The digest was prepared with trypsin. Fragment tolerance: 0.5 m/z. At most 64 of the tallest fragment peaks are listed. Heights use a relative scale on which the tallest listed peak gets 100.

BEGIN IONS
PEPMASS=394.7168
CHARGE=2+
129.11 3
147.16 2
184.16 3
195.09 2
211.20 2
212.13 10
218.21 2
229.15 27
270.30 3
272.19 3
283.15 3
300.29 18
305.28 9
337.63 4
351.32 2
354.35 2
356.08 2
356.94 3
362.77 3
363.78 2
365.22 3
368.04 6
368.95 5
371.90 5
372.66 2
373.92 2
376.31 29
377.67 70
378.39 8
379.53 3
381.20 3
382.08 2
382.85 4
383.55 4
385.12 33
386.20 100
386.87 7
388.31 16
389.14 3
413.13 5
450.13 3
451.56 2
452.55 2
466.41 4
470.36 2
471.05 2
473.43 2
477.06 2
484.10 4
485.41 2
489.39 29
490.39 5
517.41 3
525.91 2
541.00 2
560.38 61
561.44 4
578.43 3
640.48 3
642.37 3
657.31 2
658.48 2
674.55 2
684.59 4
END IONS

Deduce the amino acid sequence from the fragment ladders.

The precursor has m/z 394.7168 and charge 2+, which gives a neutral mass of 787.419 Da.

y ions read from the C-terminal end; the starting point is water plus a proton (19.018):
y1 147.16: +128.14 = K/Q
y2 218.21: +71.05 = A
y3 305.28: +87.07 = S
y4 376.31: +71.03 = A
y5 489.39: +113.08 = L/I
y6 560.38: +70.99 = A
Subtract the last y ion from the whole peptide (MH+): 228.05 = maybe D + L/I, or E + V, or M + P, or N + N; order not shown

The b series is read from the N-terminus and starts from a proton (1.007):
b2 229.15: +228.14 = maybe D + L/I, or E + V, or M + P, or N + N; order not shown
b3 300.29: +71.14 = A
b(n) 642.37: +342.08 = maybe R + W; order not shown
Going from the last b ion to the whole peptide (MH+ minus water): 128.05 = K/Q

The steps fix [228.14 Da]ALASA(K/Q), where a mass stands for residues that they leave open. Each L may be isoleucine.

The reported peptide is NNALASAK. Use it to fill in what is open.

The gap of 228.14 is NN, calculated 228.086.
The whole peptide comes to 787.419 Da, against 787.419 measured.

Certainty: confident
Labelled peaks: y1 147.16, b2-H2O 211.20, b2-NH3 212.13, y2 218.21, b2 229.15, a3 272.19, b3-NH3 283.15, b3 300.29, y3 305.28, y4 376.31, p-H2O²⁺ 386.20, y5 489.39, y5 iso1 490.39, y6 560.38, y6 iso1 561.44, b7 642.37